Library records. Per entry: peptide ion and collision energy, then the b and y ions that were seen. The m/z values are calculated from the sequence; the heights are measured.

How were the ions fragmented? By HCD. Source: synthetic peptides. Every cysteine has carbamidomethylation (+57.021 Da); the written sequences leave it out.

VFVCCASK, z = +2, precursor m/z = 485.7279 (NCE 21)
147.1128 -> I=13 [y1],
234.1448 -> I=21 [y2],
247.1441 -> I=447 [b2],
305.1819 -> I=9 [y3],
346.2125 -> I=46 [b3],
362.6595 -> I=96 [y6 2+],
436.1937 -> I=151 [y7 2+],
465.2126 -> I=38 [y4],
506.2432 -> I=5 [b4],
625.2432 -> I=299 [y5],
666.2738 -> I=2 [b5],
724.3116 -> I=999 [y6],
737.3109 -> I=9 [b6],
824.3430 -> I=5 [b7],
871.3801 -> I=212 [y7]

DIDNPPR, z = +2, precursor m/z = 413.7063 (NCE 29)
175.1190 -> I=128 [y1],
229.1183 -> I=227 [b2],
242.1373 -> I=4 [y4 2+],
272.1717 -> I=72 [y2],
344.1452 -> I=63 [b3],
369.2245 -> I=587 [y3],
458.1881 -> I=4 [b4],
483.2674 -> I=665 [y4],
598.2944 -> I=999 [y5]

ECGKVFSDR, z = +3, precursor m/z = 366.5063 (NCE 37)
175.1190 -> I=999 [y1],
290.1459 -> I=117 [y2],
377.1779 -> I=543 [y3],
524.2463 -> I=559 [y4],
623.3148 -> I=347 [y5]

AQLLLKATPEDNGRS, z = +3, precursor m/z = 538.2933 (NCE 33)
106.0499 -> I=25 [y1],
200.1030 -> I=999 [b2],
262.1510 -> I=11 [y2],
313.1870 -> I=228 [b3],
319.1725 -> I=36 [y3],
387.6725 -> I=420 [y7 2+],
426.2711 -> I=30 [b4],
433.2154 -> I=315 [y4],
438.1963 -> I=44 [y8 2+],
537.7623 -> I=406 [y10 2+],
548.2423 -> I=256 [y5],
594.3044 -> I=279 [y11 2+],
650.8464 -> I=223 [y12 2+],
667.4501 -> I=13 [b6],
677.2849 -> I=167 [y6],
707.3884 -> I=539 [y13 2+],
738.4872 -> I=46 [b7],
771.4177 -> I=10 [y14 2+],
774.3376 -> I=858 [y7],
839.5349 -> I=45 [b8],
875.3854 -> I=341 [y8],
946.4225 -> I=529 [y9],
1074.5175 -> I=131 [y10],
1187.6014 -> I=44 [y11]

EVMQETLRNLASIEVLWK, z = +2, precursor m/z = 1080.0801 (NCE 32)
147.1128 -> I=219 [y1],
229.1183 -> I=141 [b2],
333.1921 -> I=999 [y2],
360.1588 -> I=39 [b3],
446.2762 -> I=408 [y3],
488.2173 -> I=21 [b4],
545.3446 -> I=197 [y4],
551.2715 -> I=92 [b9 2+],
607.8135 -> I=137 [b10 2+],
617.2599 -> I=35 [b5],
643.3321 -> I=205 [b11 2+],
674.3872 -> I=150 [y5],
686.8481 -> I=270 [b12 2+],
718.3076 -> I=24 [b6],
743.3901 -> I=79 [b13 2+],
771.9537 -> I=20 [y13 2+],
787.4713 -> I=45 [y6],
807.9114 -> I=273 [b14 2+],
857.4456 -> I=63 [b15 2+],
874.5033 -> I=49 [y7],
900.5043 -> I=23 [y15 2+],
913.9877 -> I=40 [b16 2+],
966.0246 -> I=40 [y16 2+],
987.4928 -> I=76 [b8],
1007.0273 -> I=108 [b17 2+],
1015.5588 -> I=31 [y17 2+],
1101.5358 -> I=61 [b9],
1214.6198 -> I=138 [b10],
1285.6569 -> I=305 [b11],
1328.7686 -> I=20 [y11],
1372.6890 -> I=153 [b12],
1485.7729 -> I=144 [b13],
1542.9003 -> I=27 [y13],
1614.8156 -> I=425 [b14],
1713.8840 -> I=268 [b15],
1800.0015 -> I=185 [y15],
1826.9680 -> I=420 [b16]